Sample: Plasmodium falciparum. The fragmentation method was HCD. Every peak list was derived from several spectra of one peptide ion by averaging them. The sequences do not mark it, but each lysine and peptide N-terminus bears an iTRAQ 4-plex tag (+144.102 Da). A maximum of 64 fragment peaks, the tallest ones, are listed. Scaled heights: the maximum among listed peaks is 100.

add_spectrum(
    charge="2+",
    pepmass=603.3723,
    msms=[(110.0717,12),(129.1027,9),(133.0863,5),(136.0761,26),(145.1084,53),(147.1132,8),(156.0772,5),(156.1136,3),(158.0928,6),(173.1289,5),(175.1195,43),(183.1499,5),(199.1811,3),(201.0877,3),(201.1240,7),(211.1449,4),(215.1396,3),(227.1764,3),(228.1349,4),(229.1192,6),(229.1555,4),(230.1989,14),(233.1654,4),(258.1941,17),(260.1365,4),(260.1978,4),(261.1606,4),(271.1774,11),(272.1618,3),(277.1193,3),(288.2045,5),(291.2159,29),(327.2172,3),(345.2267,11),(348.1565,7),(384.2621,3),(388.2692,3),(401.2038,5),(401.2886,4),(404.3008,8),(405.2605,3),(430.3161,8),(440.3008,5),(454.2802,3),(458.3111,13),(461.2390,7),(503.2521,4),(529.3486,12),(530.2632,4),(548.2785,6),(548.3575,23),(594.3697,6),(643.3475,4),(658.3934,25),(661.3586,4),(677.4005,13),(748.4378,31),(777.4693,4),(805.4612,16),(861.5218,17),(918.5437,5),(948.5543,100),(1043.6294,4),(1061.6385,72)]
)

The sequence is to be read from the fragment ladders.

With a charge of 2+, the precursor at m/z 603.3723 amounts to 1204.730 Da as a neutral molecule.

Starting from water plus a proton (19.018), the y series reads from the C-terminus:
y1 175.1195: +156.1017 = R
y2 288.2045: +113.0850 = L/I
y3 401.2886: +113.0841 = L/I
y4 548.3575: +147.0689 = F
y5 677.4005: +129.0430 = E
y6 748.4378: +71.0373 = A
y7 861.5218: +113.0840 = L/I
y8 948.5543: +87.0325 = S
End of the y ladder to MH+: 257.18 = L/I with the terminal +144.10

Reading the b ions from the N-terminus, with a proton (1.007) as the start:
b1 258.1941: +257.1868 = L/I with the terminal +144.10
b2 345.2267: +87.0326 = S
b3 458.3111: +113.0844 = L/I
b4 529.3486: +71.0375 = A
b5 658.3934: +129.0448 = E
b6 805.4612: +147.0678 = F
b7 918.5437: +113.0825 = L/I
The last b ion falls 269.18 short of MH+ minus water, which corresponds to a gap, perhaps L/I + R

The peptide in the match is ISLAEFILR, at 1204.730 Da by calculation. These steps cannot tell L from I.

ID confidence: 99%
Interpreted peaks: [(175.1195, "y1"), (288.2045, "y2"), (401.2886, "y3"), (548.3575, "y4"), (677.4005, "y5"), (748.4378, "y6"), (861.5218, "y7"), (948.5543, "y8"), (258.1941, "b1"), (345.2267, "b2"), (458.3111, "b3"), (529.3486, "b4"), (658.3934, "b5"), (805.4612, "b6"), (918.5437, "b7"), (158.0928, "y1-NH3"), (271.1774, "y2-NH3"), (384.2621, "y3-NH3"), (327.2172, "b2-H2O"), (440.3008, "b3-H2O"), (230.1989, "a1"), (430.3161, "a3"), (777.4693, "a6"), (594.3697, "p-H2O^2"), (173.1289, "internal-SL-CO"), (199.1811, "internal-IL-CO"), (201.0877, "internal-AE"), (201.1240, "internal-SL"), (227.1764, "internal-IL"), (233.1654, "internal-FI-CO"), (261.1606, "internal-FI"), (272.1618, "internal-SLA"), (277.1193, "internal-EF"), (348.1565, "internal-AEF"), (401.2038, "internal-SLAE"), (461.2390, "internal-LAEF"), (145.1084, "intact tag")]